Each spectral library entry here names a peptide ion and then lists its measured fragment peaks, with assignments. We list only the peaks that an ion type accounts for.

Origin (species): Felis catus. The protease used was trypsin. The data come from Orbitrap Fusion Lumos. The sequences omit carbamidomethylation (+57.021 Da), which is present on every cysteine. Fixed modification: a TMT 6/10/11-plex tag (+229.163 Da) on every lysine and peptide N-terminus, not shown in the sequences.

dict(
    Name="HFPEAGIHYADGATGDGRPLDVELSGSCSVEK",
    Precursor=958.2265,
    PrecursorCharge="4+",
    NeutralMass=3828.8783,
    peakList=[(110.071,100,"immonium H"),(230.170,47,"whole tag"),(273.133,15,"int(HY-28)"),(301.129,21,"int(HY)"),(367.229,30,"b1"),(376.274,52,"y1"),(434.729,34,"b6(2+)"),(505.318,41,"y2"),(514.297,55,"b2"),(559.800,62,"b8(2+)"),(604.388,26,"y3"),(641.331,32,"b9(2+)"),(676.851,19,"b10(2+)"),(691.411,17,"y4"),(734.361,25,"b11(2+)"),(798.393,17,"b13(2+)"),(851.447,12,"y5"),(868.449,64,"b6"),(995.497,22,"y7"),(1082.529,14,"y8"),(1118.054,19,"y19(2+)"),(1182.086,49,"y21(2+)"),(1239.600,26,"y22(2+)"),(1240.100,48,"y22(2+) isotope"),(1275.120,30,"y23(2+)"),(1275.618,63,"y23(2+) isotope"),(1423.734,13,"y11"),(1424.727,19,"y11 isotope")]
)
Conf.: 0.99